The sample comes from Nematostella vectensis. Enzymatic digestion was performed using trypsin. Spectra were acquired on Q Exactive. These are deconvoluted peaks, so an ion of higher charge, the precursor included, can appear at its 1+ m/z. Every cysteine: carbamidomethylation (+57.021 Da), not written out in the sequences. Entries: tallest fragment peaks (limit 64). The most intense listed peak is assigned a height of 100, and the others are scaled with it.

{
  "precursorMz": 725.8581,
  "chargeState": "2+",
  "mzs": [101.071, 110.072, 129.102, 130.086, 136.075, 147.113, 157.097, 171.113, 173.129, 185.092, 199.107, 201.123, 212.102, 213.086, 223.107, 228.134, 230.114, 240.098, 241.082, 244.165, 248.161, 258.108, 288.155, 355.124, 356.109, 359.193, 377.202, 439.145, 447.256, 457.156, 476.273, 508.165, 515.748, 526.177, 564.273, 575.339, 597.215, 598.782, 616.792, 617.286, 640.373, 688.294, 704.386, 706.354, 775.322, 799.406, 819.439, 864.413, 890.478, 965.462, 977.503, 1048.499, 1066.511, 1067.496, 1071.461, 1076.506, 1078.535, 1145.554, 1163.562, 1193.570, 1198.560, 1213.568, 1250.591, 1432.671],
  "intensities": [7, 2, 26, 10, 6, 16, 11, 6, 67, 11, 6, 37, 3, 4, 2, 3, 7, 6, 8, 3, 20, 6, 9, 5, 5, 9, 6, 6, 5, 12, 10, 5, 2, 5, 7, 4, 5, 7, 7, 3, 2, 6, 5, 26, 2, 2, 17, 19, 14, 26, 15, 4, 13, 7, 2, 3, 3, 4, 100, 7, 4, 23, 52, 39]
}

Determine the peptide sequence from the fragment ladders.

The precursor, m/z 725.8581 with charge state 2+, has neutral mass 1449.702 Da.

For the y series, read from the C-terminus and start from water plus a proton (19.018):
y1 147.113: +128.095 = K
y2 248.161: +101.048 = T
y3 377.202: +129.041 = E
y4 476.273: +99.071 = V
y5 575.339: +99.066 = V
y6 704.386: +129.047 = E
y7 864.413: +160.027 = C(+57.02)
y8 965.462: +101.049 = T
y9 1066.511: +101.049 = T
y10 1163.562: +97.051 = P
y11 1250.591: +87.029 = S
Delta (MH+ - last y): 200.12 = possibly L/I + S, or T + V (order not shown)

From a start of one proton (1.007), the b ions read from the N-terminal end:
b2 201.123: +200.116 = possibly L/I + S, or T + V (order not shown)
b3 288.155: +87.032 = S

Putting the steps together: [gap 200.116]SPTTCEVVETK. This is not a full sequence.

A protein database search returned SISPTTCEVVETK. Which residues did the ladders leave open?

SI accounts for the 200.116 gap (calc. 200.116).
Its calculated mass is 1449.702 Da, and the precursor gives 1449.702.

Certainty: 99%
Fragment annotation: y10 = 1163.562, a2 = 173.129, y11 = 1250.591, b2 = 201.123, y8 = 965.462, y1-H2O = 129.102, y2 = 248.161, y7 = 864.413, y1 = 147.113, y9 = 1066.511, int SP = 185.092, int SP-CO = 157.097, y4 = 476.273, y1-NH3 = 130.086, b3 = 288.155, y3-H2O = 359.193, y11-H2O^2 = 616.792, y3 = 377.202, int PT = 199.107, int PT-CO = 171.113, int PTTCEV = 688.294, y6 = 704.386, y10-H2O = 1145.554, y5 = 575.339, y9-H2O = 1048.499, y11-NH3^2 = 617.286